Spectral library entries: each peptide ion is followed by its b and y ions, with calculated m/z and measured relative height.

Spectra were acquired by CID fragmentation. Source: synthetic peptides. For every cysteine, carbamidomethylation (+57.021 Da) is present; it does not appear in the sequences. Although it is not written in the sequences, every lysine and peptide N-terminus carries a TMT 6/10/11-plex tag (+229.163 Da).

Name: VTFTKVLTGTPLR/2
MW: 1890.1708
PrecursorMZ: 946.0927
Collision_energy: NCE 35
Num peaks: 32
329.239 33 b1
385.256 19 y3
430.286 30 b2
486.303 10 y4
543.325 26 y5
567.868 10 b6++
577.355 13 b3
607.395 10 y9++
624.410 20 b7++
644.373 39 y6
657.919 16 y10++
674.934 23 b8++
678.402 17 b4
703.445 27 b9++
731.453 57 y11++
753.968 91 b10++
757.457 64 y7
781.977 59 y12++
802.495 29 b11++
856.525 47 y8
859.037 71 b12++
1035.660 53 b5
1134.729 54 b6
1213.783 41 y9
1247.813 43 b7
1314.831 36 y10
1348.860 31 b8
1405.882 11 b9
1461.899 41 y11
1506.930 47 b10
1562.947 100 y12
1717.066 40 b12

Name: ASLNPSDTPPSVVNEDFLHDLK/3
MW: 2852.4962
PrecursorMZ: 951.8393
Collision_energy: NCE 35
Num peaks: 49
301.207 2 b1
371.226 10 y4++
376.276 13 y1
388.239 5 b2
427.768 2 y5++
489.360 35 y2
501.323 15 b3
558.816 4 y7++
604.387 28 y3
615.366 47 b4
623.337 2 y8++
680.359 12 y9++
712.419 2 b5
729.893 6 y10++
741.446 48 y4
779.427 5 y11++
799.451 6 b6
822.943 4 y12++
854.530 16 y5
871.470 6 y13++
914.478 71 b7
919.996 100 y14++
970.520 47 y15++
1001.598 13 y6
1015.526 73 b8
1028.033 2 y16++
1071.549 2 y17++
1112.578 3 b9
1116.625 17 y7
1120.076 29 y18++
1125.566 15 b19++
1177.097 6 y19++
1183.079 34 b20++
1233.639 2 y20++
1239.621 17 b21++
1245.668 7 y8
1277.155 4 y21++
1296.663 4 b11
1359.711 21 y9
1395.732 8 b12
1458.779 15 y10
1494.800 9 b13
1557.847 2 y11
1608.843 1 b14
1644.879 2 y12
1737.886 2 b15
1741.932 5 y13
1838.985 3 y14
1852.913 4 b16

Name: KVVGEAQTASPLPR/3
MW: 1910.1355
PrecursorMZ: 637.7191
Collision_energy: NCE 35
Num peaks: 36
272.172 7 y2
294.218 19 b1++
343.752 38 b2++
371.216 2 y7++
385.256 2 y3
393.286 47 b3++
421.797 18 b4++
482.309 29 y4
486.318 99 b5++
521.837 58 b6++
569.341 28 y5
585.866 100 b7++
587.428 6 b1
613.330 2 y12++
636.390 1 b8++
640.378 24 y6
662.865 30 y13++
671.908 40 b9++
686.497 6 b2
715.424 61 b10++
741.425 44 y7
763.951 3 b11++
785.565 5 b3
820.493 12 b12++
842.586 4 b4
869.019 6 b13++
869.484 42 y8
940.521 22 y9
971.629 7 b5
1042.666 8 b6
1069.564 4 y10
1126.585 24 y11
1170.725 3 b7
1225.654 8 y12
1324.722 5 y13
1429.842 1 b10

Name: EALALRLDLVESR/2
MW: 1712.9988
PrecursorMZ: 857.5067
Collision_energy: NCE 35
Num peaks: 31
262.151 14 y2
359.213 6 b1
391.194 1 y3
430.250 5 b2
442.282 1 b6++
490.262 7 y4
543.334 5 b3
556.337 12 b8++
586.343 5 y10++
603.346 96 y5
612.879 1 b9++
614.371 8 b4
642.885 2 y11++
662.414 6 b10++
678.404 73 y12++
718.373 7 y6
727.455 17 b5
770.451 12 b12++
831.457 8 y7
883.556 4 b6
987.558 2 y8
996.640 4 b7
1100.642 3 y9
1111.667 100 b8
1171.679 1 y10
1224.751 13 b9
1284.763 1 y11
1323.820 5 b10
1355.801 4 y12
1452.862 56 b11
1539.894 9 b12

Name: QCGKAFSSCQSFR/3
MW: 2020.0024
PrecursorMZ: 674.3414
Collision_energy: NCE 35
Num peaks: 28
322.187 2 y2
358.229 8 b1
392.674 2 y6++
409.219 2 y3
436.190 1 y7++
466.773 15 b4++
502.292 21 b5++
509.724 1 y8++
518.259 5 b2
537.278 4 y4
545.243 8 y9++
575.281 23 b3
619.342 18 b7++
662.858 14 b8++
697.309 8 y5
723.872 5 y10++
742.873 16 b9++
752.382 16 y11++
784.341 9 y6
806.902 28 b10++
832.398 42 y12++
850.418 26 b11++
871.373 14 y7
923.953 27 b12++
932.539 100 b4
1003.576 2 b5
1018.441 9 y8
1089.478 7 y9

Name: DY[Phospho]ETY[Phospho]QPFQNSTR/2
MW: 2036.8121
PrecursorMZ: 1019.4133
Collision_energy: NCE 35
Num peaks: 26
345.197 16 b1
363.199 5 y3
376.688 6 y6++
477.242 10 y4
489.244 1 y8++
588.227 18 b2
605.300 17 y5
661.282 1 y10++
717.269 20 b3
725.804 2 y11++
752.369 5 y6
818.317 6 b4
847.318 1 y12++
849.421 100 y7
977.480 25 y8
1061.347 13 b5
1189.405 68 b6
1220.510 8 y9
1286.458 2 b7
1321.557 16 y10
1433.526 19 b8
1450.600 2 y11
1561.585 9 b9
1675.628 8 b10
1693.630 7 y12
1863.708 1 b12